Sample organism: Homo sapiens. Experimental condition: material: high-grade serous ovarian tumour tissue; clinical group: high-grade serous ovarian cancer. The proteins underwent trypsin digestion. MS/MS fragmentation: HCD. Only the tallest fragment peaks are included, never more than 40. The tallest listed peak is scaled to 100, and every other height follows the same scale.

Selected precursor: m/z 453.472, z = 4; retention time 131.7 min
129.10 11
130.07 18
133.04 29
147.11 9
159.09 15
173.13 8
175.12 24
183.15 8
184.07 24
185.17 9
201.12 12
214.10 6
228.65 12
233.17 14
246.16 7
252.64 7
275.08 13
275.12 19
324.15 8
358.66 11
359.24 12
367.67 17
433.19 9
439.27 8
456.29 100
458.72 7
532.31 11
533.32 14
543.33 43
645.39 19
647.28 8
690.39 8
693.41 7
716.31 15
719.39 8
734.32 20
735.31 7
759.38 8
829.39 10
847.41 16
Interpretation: HHTGVDSLC[+57.0215]NFSPLAR, probability 0.99
Formula: C77H119N25O24S
Calculated monoisotopic mass: 1809.8581 Da
Matched intensity: 67%
Protein match: Mucin-16 (MUC16, Q8WXI7)
Protein positions: 14385-14400
Organism: Homo sapiens
Neutral mass: 1809.859 Da
Identified fragments:
imm(C(cam)): 133.04
int(SL-CO): 173.13
y1: 175.12
int(SL): 201.12
y4 2+: 228.65
y2: 246.16
int(C[+57.0215]N): 275.08
b2: 275.12
b6 2+: 324.15
b7-H2O 2+: 358.66
y3: 359.24
b7 2+: 367.67
b4: 433.19
y4-NH3: 439.27
y4: 456.29
y5: 543.33
b6: 647.28
y6: 690.39
b7-H2O: 716.31
b7: 734.32
b8-H2O: 829.39
b8: 847.41